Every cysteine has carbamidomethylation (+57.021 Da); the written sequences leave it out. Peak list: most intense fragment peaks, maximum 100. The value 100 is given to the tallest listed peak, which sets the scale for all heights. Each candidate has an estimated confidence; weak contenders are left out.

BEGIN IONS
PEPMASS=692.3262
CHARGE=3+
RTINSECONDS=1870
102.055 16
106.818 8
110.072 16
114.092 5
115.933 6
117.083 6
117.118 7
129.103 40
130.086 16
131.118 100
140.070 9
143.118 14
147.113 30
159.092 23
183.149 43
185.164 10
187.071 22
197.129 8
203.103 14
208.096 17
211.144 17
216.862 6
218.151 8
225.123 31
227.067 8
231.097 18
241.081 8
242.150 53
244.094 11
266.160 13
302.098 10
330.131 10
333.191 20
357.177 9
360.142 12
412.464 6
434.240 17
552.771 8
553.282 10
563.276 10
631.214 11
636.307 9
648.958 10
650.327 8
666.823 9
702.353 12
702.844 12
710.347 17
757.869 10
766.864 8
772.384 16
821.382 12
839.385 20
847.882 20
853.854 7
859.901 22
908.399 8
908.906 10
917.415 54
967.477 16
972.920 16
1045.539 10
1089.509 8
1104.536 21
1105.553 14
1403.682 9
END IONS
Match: LQDGEEAEVHKEFETWK
Assignment confidence: very strong
Could also be: nothing close
Modified residues: none
Formula: C92H135N23O32
Calculated monoisotopic mass: 2073.9643 Da
Precursor error: -3.6 ppm
Matched intensity: 60%
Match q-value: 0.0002
Protein match: Cystein proteinase inhibitor protein salarin (salarin, Q70SU8)
Residues: 262-278
Residues whose order the peaks leave open: L1-Q2, G4-E5, E8-V9
Peak identities: 147.113 y1, 333.191 y2, 434.240 y3, 563.276 y4, 710.347 y5, 839.385 y6, 967.477 y7, 1104.536 y8, 552.771 y8(2+), 666.823 y10(2+), 1403.682 y11, 702.353 y11(2+), 766.864 y12(2+), 859.901 y14(2+), 917.415 y15(2+), 242.150 b2, 357.177 b3, 821.382 b14(2+), 129.103 y1-18, 130.086 y1-17, 757.869 y12-18(2+), 908.399 y15-18(2+), 908.906 y15-17(2+), 972.920 y16-17(2+), 225.123 b2-17, 187.071 int GE, 203.103 int ET-28, 231.097 int ET, 244.094 int QD, 266.160 int HK, 302.098 int DGE, 330.131 int EEA, 102.055 immonium E, 110.072 immonium H, 159.092 immonium W

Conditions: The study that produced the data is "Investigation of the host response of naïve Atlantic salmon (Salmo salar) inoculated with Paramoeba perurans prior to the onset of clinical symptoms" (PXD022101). Origin (species): Salmo salar. Naive Atlantic salmon were challenged with the amoeba Paramoeba perurans, the cause of amoebic gill disease, and gill and serum were sampled from unchallenged controls and at 2, 3, 4, 7, 9, 11 and 14 days post-inoculation (four fish per timepoint). Label-free proteomics compared each timepoint with naive controls to characterise the early host immune response. This deposit holds serum runs only. The sample: material: blood serum. Protease for the digest: trypsin. Fragmentation by HCD; spectra measured on Q Exactive.